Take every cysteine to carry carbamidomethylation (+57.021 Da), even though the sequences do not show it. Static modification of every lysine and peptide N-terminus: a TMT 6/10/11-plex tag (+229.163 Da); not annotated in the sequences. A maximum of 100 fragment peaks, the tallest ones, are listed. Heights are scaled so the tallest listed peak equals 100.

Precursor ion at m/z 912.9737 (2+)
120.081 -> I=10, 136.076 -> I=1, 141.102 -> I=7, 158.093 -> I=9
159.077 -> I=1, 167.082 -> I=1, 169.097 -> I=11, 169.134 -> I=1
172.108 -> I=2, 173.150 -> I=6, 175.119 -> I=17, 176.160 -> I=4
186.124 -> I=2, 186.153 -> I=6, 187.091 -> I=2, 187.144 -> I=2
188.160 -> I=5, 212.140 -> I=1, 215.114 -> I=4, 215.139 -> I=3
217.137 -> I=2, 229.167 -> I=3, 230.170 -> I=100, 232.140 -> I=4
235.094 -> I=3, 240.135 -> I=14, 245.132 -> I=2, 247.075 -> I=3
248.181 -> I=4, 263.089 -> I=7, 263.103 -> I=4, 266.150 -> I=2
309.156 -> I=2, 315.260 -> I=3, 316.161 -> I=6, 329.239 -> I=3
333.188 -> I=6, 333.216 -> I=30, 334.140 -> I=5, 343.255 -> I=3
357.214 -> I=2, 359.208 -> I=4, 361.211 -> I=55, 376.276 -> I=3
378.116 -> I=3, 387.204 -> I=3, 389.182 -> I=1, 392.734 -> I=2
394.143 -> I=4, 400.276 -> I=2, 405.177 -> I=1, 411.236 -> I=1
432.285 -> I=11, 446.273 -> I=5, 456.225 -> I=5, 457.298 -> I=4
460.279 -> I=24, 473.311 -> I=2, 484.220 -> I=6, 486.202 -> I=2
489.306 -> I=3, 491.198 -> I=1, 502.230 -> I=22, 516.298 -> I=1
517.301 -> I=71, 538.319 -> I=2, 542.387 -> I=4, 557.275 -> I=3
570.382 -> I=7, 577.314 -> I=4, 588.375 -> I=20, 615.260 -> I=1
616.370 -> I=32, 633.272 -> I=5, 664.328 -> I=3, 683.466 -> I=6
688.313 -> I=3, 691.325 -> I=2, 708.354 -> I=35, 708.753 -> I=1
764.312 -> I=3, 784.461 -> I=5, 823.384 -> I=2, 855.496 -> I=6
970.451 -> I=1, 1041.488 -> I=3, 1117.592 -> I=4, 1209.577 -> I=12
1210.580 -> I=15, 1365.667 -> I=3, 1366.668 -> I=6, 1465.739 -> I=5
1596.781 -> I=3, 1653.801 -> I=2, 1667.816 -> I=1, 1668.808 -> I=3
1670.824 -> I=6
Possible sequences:
- MVGVPAAFDMMLTGR (99%)
Mods: only the fixed ones | Formula: C77[13C]4H134N19[15N]O21S3 | Calculated mass: 1823.9299 Da | Matched intensity: 80% | Bond coverage: 13 of 14 | Protein match: Trifunctional enzyme subunit alpha, mitochondrial (Hadha, Q8BMS1) | Organism: Mus musculus | Order taken from the database: P5-A6
Explained peaks: 120.081 immonium F; 141.102 int PA-CO; 158.093 y1-NH3; 159.077 int TG; 169.097 int PA; 175.119 y1; 187.144 int LT-CO; 215.114 y2-NH3; 215.139 int LT; 217.137 int ML-CO; 230.170 intact tag; 232.140 y2; 235.094 int MM-CO; 240.135 int PAA; 245.132 int ML; 247.075 int DM; 263.089 int MM; 263.103 int FD; 316.161 y3-NH3; 333.188 y3; 333.216 a1; 334.140 int AFD; 361.211 b1; 378.116 int DMM; 387.204 int PAAF; 394.143 int FDM; 405.177 int AAFD; 432.285 a2; 446.273 y4; 460.279 b2; 489.306 a3; 491.198 int DMML; 502.230 int PAAFD; 517.301 b3; 577.314 y5; 588.375 a4; 616.370 b4; 633.272 int PAAFDM; 691.325 y6-NH3; 708.354 y6; 784.461 b6; 823.384 y7; 855.496 b7; 970.451 y8; 1041.488 y9; 1117.592 b9; 1209.577 y11; 1210.580 y11 isotope; 1365.667 y13

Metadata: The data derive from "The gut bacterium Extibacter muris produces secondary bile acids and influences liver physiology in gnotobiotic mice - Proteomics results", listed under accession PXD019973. The origin of the sample is Mus musculus. Liver lysed in urea/CHAPS buffer, desalted, TMT-10-plex labelled; nano-UPLC (C18, 150 min gradient) on Q Exactive HF; search against mouse UniProt in ProteomeDiscoverer 2.2. Conditions of this sample: material: liver. Digest: trypsin. Tandem mass spectra were obtained on Q Exactive HF.